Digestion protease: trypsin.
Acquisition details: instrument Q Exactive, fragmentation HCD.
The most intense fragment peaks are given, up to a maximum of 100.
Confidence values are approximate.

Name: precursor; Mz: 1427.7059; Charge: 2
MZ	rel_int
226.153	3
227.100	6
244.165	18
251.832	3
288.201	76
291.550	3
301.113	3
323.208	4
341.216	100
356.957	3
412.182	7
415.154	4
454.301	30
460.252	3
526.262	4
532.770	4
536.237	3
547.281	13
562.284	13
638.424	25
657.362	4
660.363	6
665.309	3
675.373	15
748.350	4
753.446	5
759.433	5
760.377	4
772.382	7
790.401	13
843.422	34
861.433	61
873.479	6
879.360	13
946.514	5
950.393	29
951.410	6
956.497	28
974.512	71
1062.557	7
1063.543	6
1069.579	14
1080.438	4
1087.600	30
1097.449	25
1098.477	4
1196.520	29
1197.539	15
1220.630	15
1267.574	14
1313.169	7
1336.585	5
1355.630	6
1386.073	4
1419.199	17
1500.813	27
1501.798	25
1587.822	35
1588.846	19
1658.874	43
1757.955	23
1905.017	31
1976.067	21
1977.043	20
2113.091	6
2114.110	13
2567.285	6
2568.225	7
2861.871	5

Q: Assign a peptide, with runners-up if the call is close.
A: NDANPETHAFVASPELVTAMVISGDLR
Chance of being right: 99%

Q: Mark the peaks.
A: 227.100 [internal PE]; 288.201 [y2]; 301.113 [b3]; 412.182 [internal ANPE]; 415.154 [b4]; 460.252 [y4]; 547.281 [y5]; 660.363 [y6]; 759.433 [y7]; 879.360 [b8]; 950.393 [b9]; 1062.557 [y10]; 1080.438 [b10-NH3]; 1097.449 [b10]; 1196.520 [b11]; 1220.630 [y23++]; 1267.574 [b12]; 1313.169 [y25++]; 1336.585 [b13-H2O]; 1419.199 [parent-NH3++]; 1500.813 [y14]; 1587.822 [y15]; 1658.874 [y16]; 1757.955 [y17]; 1905.017 [y18]; 1976.067 [y19]; 2113.091 [y20]; 2114.110 [y20 13C]